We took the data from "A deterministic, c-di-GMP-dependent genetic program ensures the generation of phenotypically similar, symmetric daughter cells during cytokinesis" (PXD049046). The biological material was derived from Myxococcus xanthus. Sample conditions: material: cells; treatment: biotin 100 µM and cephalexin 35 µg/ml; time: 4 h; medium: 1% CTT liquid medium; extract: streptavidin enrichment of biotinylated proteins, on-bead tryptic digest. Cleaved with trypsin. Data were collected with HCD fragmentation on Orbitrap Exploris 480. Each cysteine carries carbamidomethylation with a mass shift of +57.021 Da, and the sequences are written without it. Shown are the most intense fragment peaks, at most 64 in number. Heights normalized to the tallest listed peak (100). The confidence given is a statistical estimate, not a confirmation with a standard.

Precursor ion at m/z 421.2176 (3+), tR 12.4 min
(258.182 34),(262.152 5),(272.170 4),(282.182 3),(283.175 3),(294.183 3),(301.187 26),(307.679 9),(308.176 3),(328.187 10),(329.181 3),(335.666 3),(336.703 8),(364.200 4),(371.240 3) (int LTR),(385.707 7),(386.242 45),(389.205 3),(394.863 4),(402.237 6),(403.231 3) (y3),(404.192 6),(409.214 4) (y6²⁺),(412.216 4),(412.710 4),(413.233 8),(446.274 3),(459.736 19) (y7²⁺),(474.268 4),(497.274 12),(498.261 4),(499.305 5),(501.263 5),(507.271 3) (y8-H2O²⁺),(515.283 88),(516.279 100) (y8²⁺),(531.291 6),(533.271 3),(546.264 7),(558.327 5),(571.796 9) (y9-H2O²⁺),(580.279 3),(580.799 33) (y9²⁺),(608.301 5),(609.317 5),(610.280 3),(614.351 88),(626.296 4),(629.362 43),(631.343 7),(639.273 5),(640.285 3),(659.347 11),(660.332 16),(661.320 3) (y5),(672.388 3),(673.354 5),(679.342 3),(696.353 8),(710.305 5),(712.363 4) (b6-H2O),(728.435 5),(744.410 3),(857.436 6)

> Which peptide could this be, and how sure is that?
TELTREELDR, probability 99%
Apparently also in the isolation window: LVAGVTPGK (2+), giving y3 301.187, y4 402.237, y6 558.327, y7 629.362, y8 728.435